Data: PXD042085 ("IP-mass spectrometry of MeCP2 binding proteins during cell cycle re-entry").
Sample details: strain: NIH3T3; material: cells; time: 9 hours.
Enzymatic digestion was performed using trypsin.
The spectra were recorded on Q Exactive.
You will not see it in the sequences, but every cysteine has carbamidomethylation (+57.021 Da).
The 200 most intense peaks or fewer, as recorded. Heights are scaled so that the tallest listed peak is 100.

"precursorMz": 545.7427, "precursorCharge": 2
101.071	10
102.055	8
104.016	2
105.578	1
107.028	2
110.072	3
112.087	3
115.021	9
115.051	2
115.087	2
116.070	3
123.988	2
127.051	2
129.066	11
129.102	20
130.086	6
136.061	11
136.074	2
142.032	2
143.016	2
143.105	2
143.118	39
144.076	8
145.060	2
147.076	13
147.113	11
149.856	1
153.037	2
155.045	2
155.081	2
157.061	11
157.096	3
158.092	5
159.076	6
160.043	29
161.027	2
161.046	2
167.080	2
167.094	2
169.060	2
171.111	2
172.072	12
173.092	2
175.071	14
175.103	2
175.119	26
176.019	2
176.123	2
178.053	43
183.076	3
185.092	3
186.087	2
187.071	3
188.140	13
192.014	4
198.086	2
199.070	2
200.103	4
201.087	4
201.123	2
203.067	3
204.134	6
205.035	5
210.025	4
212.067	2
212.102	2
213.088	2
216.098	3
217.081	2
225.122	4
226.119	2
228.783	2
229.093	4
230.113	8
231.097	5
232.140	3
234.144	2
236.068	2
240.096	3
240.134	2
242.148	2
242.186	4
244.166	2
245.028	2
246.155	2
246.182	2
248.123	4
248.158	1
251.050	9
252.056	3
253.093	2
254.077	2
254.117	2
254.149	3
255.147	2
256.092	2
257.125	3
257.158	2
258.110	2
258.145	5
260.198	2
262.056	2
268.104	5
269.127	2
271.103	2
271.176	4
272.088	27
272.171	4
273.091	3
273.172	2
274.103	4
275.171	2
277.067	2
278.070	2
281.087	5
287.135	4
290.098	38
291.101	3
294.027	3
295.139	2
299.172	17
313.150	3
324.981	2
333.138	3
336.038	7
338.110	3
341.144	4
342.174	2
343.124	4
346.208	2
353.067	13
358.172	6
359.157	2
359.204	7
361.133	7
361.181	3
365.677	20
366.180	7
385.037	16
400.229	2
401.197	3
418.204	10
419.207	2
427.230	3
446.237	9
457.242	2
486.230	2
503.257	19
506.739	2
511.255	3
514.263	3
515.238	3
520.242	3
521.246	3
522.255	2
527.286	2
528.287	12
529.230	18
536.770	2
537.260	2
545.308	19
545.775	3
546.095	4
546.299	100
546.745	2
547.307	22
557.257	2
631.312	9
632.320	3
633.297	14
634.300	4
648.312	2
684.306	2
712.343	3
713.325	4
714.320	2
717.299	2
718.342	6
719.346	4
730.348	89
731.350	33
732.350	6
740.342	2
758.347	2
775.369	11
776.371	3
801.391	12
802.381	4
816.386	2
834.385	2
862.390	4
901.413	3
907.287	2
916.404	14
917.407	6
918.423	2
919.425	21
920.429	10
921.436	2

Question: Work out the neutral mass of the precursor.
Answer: In daltons, 1089.471, from (m/z − 1.00728) × 2.

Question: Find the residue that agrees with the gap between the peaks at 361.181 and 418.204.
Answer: The residue matching the gap of 57.023 is glycine (G), residue mass 57.021.

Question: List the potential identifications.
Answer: SSDAPSQGGER
Estimated probability: 99%

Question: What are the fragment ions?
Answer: 101.071 imm(Q); 102.055 imm(E); 112.087 imm(R-NH3); 147.076 a2+; 157.061 b2-H2O+; 158.092 y1-NH3+; 175.071 b2+; 175.119 y1+; 176.123 y1+ isotope; 256.092 int SDA-H2O; 272.088 b3-H2O+; 273.091 b3-H2O+ isotope; 274.103 int SDA; 287.135 y2-NH3+; 290.098 b3+; 291.101 b3+ isotope; 295.139 int PSQ-H2O; 313.150 int PSQ; 333.138 a4+; 343.124 b4-H2O+; 361.133 b4+; 361.181 y3+; 365.677 y7++; 366.180 y7++ isotope; 401.197 y8++; 418.204 y4+; 419.207 y4+ isotope; 529.230 y5-NH3+; 633.297 y6+; 634.300 y6+ isotope; 712.343 y7-H2O+; 713.325 y7-NH3+; 730.348 y7+; 731.350 y7+ isotope; 732.350 y7+ 2nd isotope; 801.391 y8+; 916.404 y9+; 917.407 y9+ isotope

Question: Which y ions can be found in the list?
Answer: y1, y3, y4, y6, y7, y8 and y9.

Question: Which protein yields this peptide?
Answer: Lysyl oxidase homolog 1 (Loxl1, P97873), residues 369 to 379.